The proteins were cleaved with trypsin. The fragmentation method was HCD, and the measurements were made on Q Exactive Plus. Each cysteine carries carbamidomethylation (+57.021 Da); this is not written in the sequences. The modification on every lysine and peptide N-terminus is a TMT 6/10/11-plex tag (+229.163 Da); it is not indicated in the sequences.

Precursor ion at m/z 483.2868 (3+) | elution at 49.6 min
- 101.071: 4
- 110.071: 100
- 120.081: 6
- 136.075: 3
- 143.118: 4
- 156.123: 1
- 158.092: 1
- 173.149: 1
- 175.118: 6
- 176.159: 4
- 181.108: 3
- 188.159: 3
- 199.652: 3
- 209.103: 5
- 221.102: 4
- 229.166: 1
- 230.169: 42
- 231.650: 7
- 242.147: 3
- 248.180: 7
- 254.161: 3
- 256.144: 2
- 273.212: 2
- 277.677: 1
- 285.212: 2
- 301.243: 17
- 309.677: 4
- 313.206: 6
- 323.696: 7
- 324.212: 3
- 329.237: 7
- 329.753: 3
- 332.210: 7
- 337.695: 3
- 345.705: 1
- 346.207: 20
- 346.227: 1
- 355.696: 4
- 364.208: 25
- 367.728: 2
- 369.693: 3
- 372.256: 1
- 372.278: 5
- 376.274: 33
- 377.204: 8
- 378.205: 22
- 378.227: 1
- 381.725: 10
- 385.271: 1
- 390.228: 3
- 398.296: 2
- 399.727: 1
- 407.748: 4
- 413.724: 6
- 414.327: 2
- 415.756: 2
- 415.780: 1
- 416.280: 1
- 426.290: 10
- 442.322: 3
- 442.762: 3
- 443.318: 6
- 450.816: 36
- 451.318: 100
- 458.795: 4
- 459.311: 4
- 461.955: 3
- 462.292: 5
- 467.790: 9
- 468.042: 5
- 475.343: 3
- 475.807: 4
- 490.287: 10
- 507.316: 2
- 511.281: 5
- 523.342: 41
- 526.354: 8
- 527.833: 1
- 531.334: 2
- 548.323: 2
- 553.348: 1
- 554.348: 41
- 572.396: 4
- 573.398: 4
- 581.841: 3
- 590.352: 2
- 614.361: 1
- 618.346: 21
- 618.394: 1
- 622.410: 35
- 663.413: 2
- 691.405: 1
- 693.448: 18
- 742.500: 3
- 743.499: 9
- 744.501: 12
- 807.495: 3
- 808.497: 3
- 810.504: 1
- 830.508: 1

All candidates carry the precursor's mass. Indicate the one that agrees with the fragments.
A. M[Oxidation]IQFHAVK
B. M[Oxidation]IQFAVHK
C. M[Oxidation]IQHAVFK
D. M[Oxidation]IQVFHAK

Choose C, M[Oxidation]IQHAVFK. Matched b and y ions: 7 for A, 6 for B, 11 for C and 6 for D.

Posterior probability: 99%
Peak identities: 101.07: Imm-Q | 110.07: Imm-H | 120.08: Imm-F | 230.17: tag ion | 369.69: b4-NH3++ | 376.27: y1 | 377.20: b1 | 378.21: b4++ | 413.72: b5++ | 415.76: y5++ | 426.29: b2-CH4SO | 461.96: prec-CH4SO+++ | 462.29: a2 | 490.29: b2 | 523.34: y2 | 554.35: b3-CH4SO | 590.35: a3 | 618.35: b3 | 622.41: y3 | 691.41: b4-CH4SO | 693.45: y4 | 830.51: y5